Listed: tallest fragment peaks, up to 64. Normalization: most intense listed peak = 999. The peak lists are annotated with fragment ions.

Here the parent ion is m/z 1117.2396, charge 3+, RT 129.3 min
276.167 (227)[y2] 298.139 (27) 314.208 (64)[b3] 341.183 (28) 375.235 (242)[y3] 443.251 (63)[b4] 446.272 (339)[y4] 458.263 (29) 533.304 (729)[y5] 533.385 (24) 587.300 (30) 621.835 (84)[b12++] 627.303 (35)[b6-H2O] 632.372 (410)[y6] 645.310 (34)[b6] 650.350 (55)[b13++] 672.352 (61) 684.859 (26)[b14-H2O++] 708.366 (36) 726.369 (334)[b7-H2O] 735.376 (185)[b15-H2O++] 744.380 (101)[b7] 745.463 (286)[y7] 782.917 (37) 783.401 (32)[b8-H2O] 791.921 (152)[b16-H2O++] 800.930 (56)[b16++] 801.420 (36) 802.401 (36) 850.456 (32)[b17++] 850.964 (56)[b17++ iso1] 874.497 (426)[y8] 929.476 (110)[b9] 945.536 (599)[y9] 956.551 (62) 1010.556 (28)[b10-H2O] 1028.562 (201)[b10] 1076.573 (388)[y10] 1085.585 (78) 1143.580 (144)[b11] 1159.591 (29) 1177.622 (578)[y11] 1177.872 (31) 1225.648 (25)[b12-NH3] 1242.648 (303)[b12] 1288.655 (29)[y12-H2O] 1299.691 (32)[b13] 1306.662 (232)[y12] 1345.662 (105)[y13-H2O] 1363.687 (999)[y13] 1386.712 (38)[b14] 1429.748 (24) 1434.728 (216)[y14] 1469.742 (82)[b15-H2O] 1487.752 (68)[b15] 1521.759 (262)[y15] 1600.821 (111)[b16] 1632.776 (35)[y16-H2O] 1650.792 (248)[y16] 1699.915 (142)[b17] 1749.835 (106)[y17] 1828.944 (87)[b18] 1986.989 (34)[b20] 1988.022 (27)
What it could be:
* SLIEDSVGKVDVGSTLVESAGETMAEIVSAVTR: confident
Intensity explained: 94%; Cleavages seen: 27 of 32; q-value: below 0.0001; Species: Escherichia coli; Measured neutral mass: 3348.697 Da; Order not shown by the fragments: S1-I3, D5-S6, G8-K9, T32-R33

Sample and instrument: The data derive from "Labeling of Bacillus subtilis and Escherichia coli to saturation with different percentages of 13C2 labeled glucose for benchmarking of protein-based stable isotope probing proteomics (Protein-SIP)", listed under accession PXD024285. Species listed for the study: Escherichia coli and Bacillus subtilis subsp. subtilis 6051-HGW. Benchmark for protein-based stable isotope probing: Escherichia coli and Bacillus subtilis pure cultures were grown to saturation labeling with glucose in which 0 to 10% was replaced by single-carbon labeled 13C2 glucose (eight levels, triplicate cultures). Proteomes were measured to test algorithms estimating 13C content of peptides. Conditions of this sample: strain: K12; material: cells; medium: M9 minimal medium with glucose; treatment: glucose-2-13C labeling; dose: 0% 13C2 glucose (natural abundance). Digestion of the proteins employed trypsin. Fragment spectra were generated by HCD and measured on Q Exactive Plus.